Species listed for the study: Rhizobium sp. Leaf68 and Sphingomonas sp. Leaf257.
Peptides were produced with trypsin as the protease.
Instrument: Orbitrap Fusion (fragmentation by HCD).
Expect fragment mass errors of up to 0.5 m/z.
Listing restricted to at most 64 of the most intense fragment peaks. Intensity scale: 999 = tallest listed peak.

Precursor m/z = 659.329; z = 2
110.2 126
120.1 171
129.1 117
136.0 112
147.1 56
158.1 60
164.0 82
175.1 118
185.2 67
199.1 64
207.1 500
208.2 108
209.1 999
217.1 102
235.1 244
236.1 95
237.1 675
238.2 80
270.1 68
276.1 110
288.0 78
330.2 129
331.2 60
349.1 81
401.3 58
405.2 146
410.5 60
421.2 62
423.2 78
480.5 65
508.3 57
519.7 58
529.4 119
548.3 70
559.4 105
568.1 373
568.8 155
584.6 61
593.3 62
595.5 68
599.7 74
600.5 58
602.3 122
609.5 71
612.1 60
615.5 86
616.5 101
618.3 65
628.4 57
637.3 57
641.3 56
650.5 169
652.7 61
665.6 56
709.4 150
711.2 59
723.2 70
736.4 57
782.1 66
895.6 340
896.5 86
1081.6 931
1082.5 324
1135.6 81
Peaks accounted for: 175.1: y1+ +R | 349.1: y3+ +SS | 595.5: y5+ +FV | 709.4: y6+ +N | 895.6: y7+ +W | 1081.6: y8+ +W | 237.1: b2+ +HV | 423.2: b3+ +W | 158.1: y1-NH3+ | 405.2: b3-H2O+ | 209.1: a2+ | 650.5: parent-H2O++ | 120.1: Imm-F | 896.5: y7+ iso1 | 1082.5: y8+ iso1
Top candidate: HVWWNFVSSR (confidence 0.99)
PTMs: none
Chemical formula: C63H84N18O14
Calculated mass: 1316.6414 Da
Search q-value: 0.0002